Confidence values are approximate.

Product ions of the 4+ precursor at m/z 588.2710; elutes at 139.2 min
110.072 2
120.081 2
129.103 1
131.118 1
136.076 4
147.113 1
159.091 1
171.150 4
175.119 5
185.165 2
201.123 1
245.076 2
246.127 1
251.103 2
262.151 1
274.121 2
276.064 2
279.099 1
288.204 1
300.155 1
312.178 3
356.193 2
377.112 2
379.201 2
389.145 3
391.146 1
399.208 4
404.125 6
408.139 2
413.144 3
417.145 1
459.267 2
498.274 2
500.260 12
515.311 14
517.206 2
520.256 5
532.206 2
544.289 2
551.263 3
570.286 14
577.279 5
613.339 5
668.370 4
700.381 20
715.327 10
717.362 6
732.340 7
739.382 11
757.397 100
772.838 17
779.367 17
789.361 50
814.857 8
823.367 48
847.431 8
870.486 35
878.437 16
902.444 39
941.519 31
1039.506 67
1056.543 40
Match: VVEDYVTDC[+57.0215]MVHLGYQEHR [near certain, 99%]
Elemental formula: C101H152N28O33S2; Monoisotopic mass: 2349.0518 Da; Matched intensity: 43%; Bond coverage: 9 of 18
Assigned peaks:
H immonium	110.07
Y immonium	136.08
a2	171.15
y1	175.12
int VT	201.12
int ED	245.08
int DY-CO	251.10
int DC[+57.0215]	276.06
int DY	279.10
y2	312.18
int TDC[+57.0215]	377.11
int C[+57.0215]MV	391.15
int EDY	408.14
y8^2	520.26
y4-H2O	551.26
y11^2	715.33
y5	732.34
y12^2	772.84
y6	789.36
y13-NH3^2	814.86
y13^2	823.37
y7	902.44
y8	1039.51
Probably mixed in: IC[+57.0215]DQWDALGSLTHSR, 3+, precursor 586.95. Ions: y2 262.15, b2 274.12, y3 399.21, y4 500.26, b4 517.21, y5 613.34, y7 757.40, y9 941.52, y10 1056.54

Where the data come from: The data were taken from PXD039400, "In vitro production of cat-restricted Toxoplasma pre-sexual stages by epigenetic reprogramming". The study's record names Homo sapiens and Toxoplasma gondii RH. Digested with trypsin. Spectrometer: Q Exactive HF.